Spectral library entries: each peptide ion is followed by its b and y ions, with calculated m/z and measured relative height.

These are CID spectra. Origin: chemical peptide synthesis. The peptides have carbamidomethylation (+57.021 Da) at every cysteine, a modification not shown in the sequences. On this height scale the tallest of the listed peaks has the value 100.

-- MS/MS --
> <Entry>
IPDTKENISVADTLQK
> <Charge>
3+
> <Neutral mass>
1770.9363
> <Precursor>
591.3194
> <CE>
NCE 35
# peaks
| 211.144 | 3 | (b2+);
| 275.171 | 1 | (y2+);
| 388.255 | 4 | (y3+);
| 399.703 | 7 | (b7++);
| 427.219 | 3 | (b4+);
| 431.237 | 3 | (y8++);
| 456.245 | 8 | (b8++);
| 487.779 | 3 | (y9++);
| 489.303 | 11 | (y4+);
| 499.761 | 11 | (b9++);
| 549.295 | 13 | (b10++);
| 555.314 | 10 | (b5+);
| 584.814 | 6 | (b11++);
| 604.330 | 14 | (y5+);
| 642.328 | 13 | (b12++);
| 673.370 | 3 | (y12++);
| 675.367 | 42 | (y6+);
| 684.356 | 3 | (b6+);
| 692.851 | 3 | (b13++);
| 723.894 | 7 | (y13++);
| 749.393 | 3 | (b14++);
| 774.436 | 21 | (y7+);
| 781.407 | 46 | (y14++);
| 798.399 | 6 | (b7+);
| 813.423 | 7 | (b15++);
| 829.933 | 100 | (y15++);
| 861.468 | 24 | (y8+);
| 911.483 | 7 | (b8+);
| 998.515 | 1 | (b9+)

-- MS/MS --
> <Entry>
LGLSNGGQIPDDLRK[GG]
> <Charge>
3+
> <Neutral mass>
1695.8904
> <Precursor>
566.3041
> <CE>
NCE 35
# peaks
| 171.113 | 1 | (b2+);
| 261.156 | 6 | (y1+);
| 284.197 | 3 | (b3+);
| 323.188 | 1 | (y4++);
| 371.229 | 4 | (b4+);
| 417.257 | 3 | (y2+);
| 429.227 | 100 | (y6++);
| 485.272 | 5 | (b5+);
| 485.769 | 15 | (y7++);
| 530.341 | 8 | (y3+);
| 542.293 | 8 | (b6+);
| 549.799 | 6 | (y8++);
| 578.309 | 4 | (y9++);
| 599.315 | 9 | (b7+);
| 606.820 | 8 | (y10++);
| 645.368 | 5 | (y4+);
| 663.842 | 17 | (y11++);
| 707.358 | 32 | (y12++);
| 718.878 | 9 | (b14++);
| 727.373 | 37 | (b8+);
| 760.395 | 6 | (y5+);
| 763.900 | 9 | (y13++);
| 792.410 | 25 | (y14++);
| 840.457 | 18 | (b9+);
| 857.448 | 59 | (y6+);
| 970.532 | 1 | (y7+);
| 1167.564 | 1 | (b12+)

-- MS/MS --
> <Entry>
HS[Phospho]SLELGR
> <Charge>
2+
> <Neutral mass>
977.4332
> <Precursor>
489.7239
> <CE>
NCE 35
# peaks
| 175.119 | 18 | (y1+);
| 232.140 | 24 | (y2+);
| 294.179 | 7 | (y5++);
| 305.065 | 45 | (b2+);
| 337.695 | 1 | (y6++);
| 345.224 | 83 | (y3+);
| 374.157 | 5 | (b6++);
| 392.097 | 11 | (b3+);
| 402.668 | 3 | (b7++);
| 474.267 | 46 | (y4+);
| 505.181 | 11 | (b4+);
| 587.351 | 31 | (y5+);
| 634.223 | 50 | (b5+);
| 674.383 | 100 | (y6+);
| 747.307 | 17 | (b6+);
| 804.329 | 7 | (b7+);
| 841.382 | 55 | (y7+)

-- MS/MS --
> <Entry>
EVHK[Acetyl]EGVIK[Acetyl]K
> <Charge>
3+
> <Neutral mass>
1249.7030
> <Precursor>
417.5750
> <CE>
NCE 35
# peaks
| 147.113 | 8 | (y1+);
| 215.655 | 12 | (y3++);
| 229.118 | 2 | (b2+);
| 265.189 | 4 | (y4++);
| 293.700 | 6 | (y5++);
| 317.218 | 12 | (y2+);
| 333.166 | 9 | (b5++);
| 358.221 | 2 | (y6++);
| 361.677 | 3 | (b6++);
| 366.177 | 2 | (b3+);
| 411.211 | 93 | (b7++);
| 430.302 | 100 | (y3+);
| 511.803 | 12 | (y8++);
| 529.371 | 14 | (y4+);
| 536.283 | 3 | (b4+);
| 552.806 | 5 | (b9++);
| 561.338 | 4 | (y9++);
| 586.392 | 74 | (y5+);
| 665.325 | 12 | (b5+);
| 722.347 | 2 | (b6+)

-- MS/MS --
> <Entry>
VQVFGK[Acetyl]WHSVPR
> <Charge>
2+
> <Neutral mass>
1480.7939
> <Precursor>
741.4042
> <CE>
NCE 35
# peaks
| 228.134 | 16 | (b2+);
| 272.172 | 46 | (y2+);
| 327.203 | 20 | (b3+);
| 351.203 | 1 | (b6++);
| 371.240 | 20 | (y3+);
| 391.209 | 2 | (y6++);
| 444.242 | 2 | (b7++);
| 458.272 | 56 | (y4+);
| 474.271 | 8 | (b4+);
| 476.262 | 1 | (y7++);
| 504.772 | 7 | (y8++);
| 531.293 | 3 | (b5+);
| 556.288 | 1 | (b9++);
| 578.307 | 36 | (y9++);
| 595.331 | 65 | (y5+);
| 627.841 | 100 | (y10++);
| 654.348 | 4 | (b11++);
| 691.870 | 18 | (y11++);
| 701.398 | 16 | (b6+);
| 781.410 | 65 | (y6+);
| 887.477 | 18 | (b7+);
| 951.516 | 20 | (y7+);
| 1008.537 | 77 | (y8+);
| 1024.536 | 45 | (b8+);
| 1111.568 | 30 | (b9+);
| 1155.606 | 74 | (y9+);
| 1210.637 | 76 | (b10+);
| 1254.674 | 47 | (y10+);
| 1307.690 | 8 | (b11+)

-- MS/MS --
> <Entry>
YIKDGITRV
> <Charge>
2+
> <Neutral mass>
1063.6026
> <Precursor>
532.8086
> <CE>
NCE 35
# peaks
| 244.663 | 2 | (y4++);
| 274.187 | 2 | (y2+);
| 277.155 | 7 | (b2+);
| 345.695 | 6 | (b6++);
| 375.235 | 9 | (y3+);
| 394.735 | 100 | (y7++);
| 405.250 | 2 | (b3+);
| 451.277 | 9 | (y8++);
| 474.269 | 17 | (b8++);
| 488.319 | 4 | (y4+);
| 520.277 | 14 | (b4+);
| 545.341 | 40 | (y5+);
| 660.367 | 71 | (y6+);
| 690.382 | 4 | (b6+);
| 788.462 | 55 | (y7+)

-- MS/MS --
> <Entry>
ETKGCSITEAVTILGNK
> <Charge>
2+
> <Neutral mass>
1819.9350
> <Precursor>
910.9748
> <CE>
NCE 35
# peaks
| 318.177 | 19 | (y3+);
| 416.214 | 6 | (b4+);
| 431.261 | 31 | (y4+);
| 544.345 | 12 | (y5+);
| 576.245 | 6 | (b5+);
| 579.840 | 6 | (y11++);
| 645.393 | 56 | (y6+);
| 663.277 | 6 | (b6+);
| 695.848 | 12 | (b13++);
| 731.882 | 12 | (y14++);
| 744.461 | 25 | (y7+);
| 776.361 | 19 | (b7+);
| 780.901 | 12 | (b15++);
| 795.930 | 69 | (y15++);
| 815.499 | 38 | (y8+);
| 837.922 | 19 | (b16++);
| 846.453 | 100 | (y16++);
| 877.408 | 31 | (b8+);
| 944.541 | 19 | (y9+);
| 1006.451 | 12 | (b9+);
| 1045.589 | 69 | (y10+);
| 1077.488 | 12 | (b10+);
| 1158.673 | 44 | (y11+);
| 1176.557 | 31 | (b11+);
| 1245.705 | 38 | (y12+);
| 1277.604 | 12 | (b12+);
| 1390.688 | 19 | (b13+);
| 1405.736 | 19 | (y13+);
| 1462.757 | 56 | (y14+);
| 1503.772 | 12 | (b14+);
| 1674.837 | 12 | (b16+)

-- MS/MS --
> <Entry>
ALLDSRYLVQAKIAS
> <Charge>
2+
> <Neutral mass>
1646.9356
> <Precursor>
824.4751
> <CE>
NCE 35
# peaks
| 418.266 | 3 | (y4+);
| 489.303 | 3 | (y5+);
| 496.792 | 1 | (y9++);
| 516.298 | 2 | (b9++);
| 580.327 | 4 | (b10++);
| 615.846 | 7 | (b11++);
| 617.362 | 4 | (y6+);
| 618.359 | 15 | (y11++);
| 656.373 | 4 | (b6+);
| 675.872 | 1 | (y12++);
| 679.893 | 4 | (b12++);
| 716.430 | 4 | (y7+);
| 732.414 | 2 | (y13++);
| 736.435 | 100 | (b13++);
| 771.954 | 47 | (b14++);
| 932.520 | 20 | (b8+);
| 1031.588 | 38 | (b9+);
| 1159.647 | 25 | (b10+);
| 1230.684 | 31 | (b11+);
| 1235.711 | 1 | (y11+);
| 1358.779 | 7 | (b12+)

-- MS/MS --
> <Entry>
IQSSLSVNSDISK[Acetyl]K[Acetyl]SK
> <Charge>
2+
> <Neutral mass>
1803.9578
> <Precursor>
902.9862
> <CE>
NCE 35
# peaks
| 329.182 | 4 | (b3+);
| 404.250 | 17 | (y3+);
| 416.214 | 3 | (b4+);
| 529.298 | 10 | (b5+);
| 574.356 | 14 | (y4+);
| 616.330 | 4 | (b6+);
| 638.841 | 3 | (y11++);
| 661.388 | 53 | (y5+);
| 695.383 | 3 | (y12++);
| 701.365 | 2 | (b13++);
| 715.398 | 13 | (b7+);
| 738.899 | 2 | (y13++);
| 774.472 | 20 | (y6+);
| 782.415 | 13 | (y14++);
| 786.417 | 2 | (b14++);
| 829.441 | 8 | (b8+);
| 829.933 | 6 | (b15++);
| 846.444 | 5 | (y15++);
| 889.499 | 19 | (y7+);
| 916.473 | 2 | (b9+);
| 976.531 | 33 | (y8+);
| 1031.500 | 9 | (b10+);
| 1090.574 | 100 | (y9+);
| 1144.584 | 10 | (b11+);
| 1189.642 | 30 | (y10+);
| 1231.616 | 4 | (b12+);
| 1276.674 | 70 | (y11+);
| 1389.758 | 9 | (y12+);
| 1401.722 | 4 | (b13+);
| 1476.790 | 8 | (y13+);
| 1563.822 | 19 | (y14+);
| 1571.828 | 4 | (b14+);
| 1658.859 | 3 | (b15+)

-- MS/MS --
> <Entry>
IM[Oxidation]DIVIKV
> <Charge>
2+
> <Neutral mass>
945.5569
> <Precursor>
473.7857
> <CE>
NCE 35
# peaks
| 229.670 | 3 | (y4++);
| 246.181 | 72 | (y2+);
| 261.127 | 32 | (b2+);
| 286.213 | 3 | (y5++);
| 343.726 | 7 | (y6++);
| 359.265 | 27 | (y3+);
| 376.154 | 27 | (b3+);
| 415.246 | 50 | (b7++);
| 417.244 | 31 | (y7++);
| 458.334 | 39 | (y4+);
| 489.238 | 18 | (b4+);
| 571.418 | 15 | (y5+);
| 588.306 | 44 | (b5+);
| 686.445 | 100 | (y6+);
| 701.390 | 83 | (b6+);
| 829.485 | 18 | (b7+);
| 833.480 | 24 | (y7+)

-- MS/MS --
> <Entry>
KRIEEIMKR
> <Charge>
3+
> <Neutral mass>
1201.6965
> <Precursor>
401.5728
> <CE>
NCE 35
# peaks
| 175.119 | 87 | (y1+);
| 217.631 | 13 | (y3++);
| 274.173 | 67 | (y4++);
| 285.203 | 7 | (b2+);
| 303.214 | 47 | (y2+);
| 328.690 | 20 | (b5++);
| 338.694 | 33 | (y5++);
| 385.232 | 60 | (b6++);
| 434.254 | 100 | (y3+);
| 450.752 | 13 | (b7++);
| 459.758 | 13 | (y7++);
| 514.800 | 20 | (b8++);
| 527.330 | 27 | (b4+);
| 537.808 | 20 | (y8++);
| 547.338 | 27 | (y4+);
| 656.373 | 27 | (b5+);
| 676.381 | 13 | (y5+)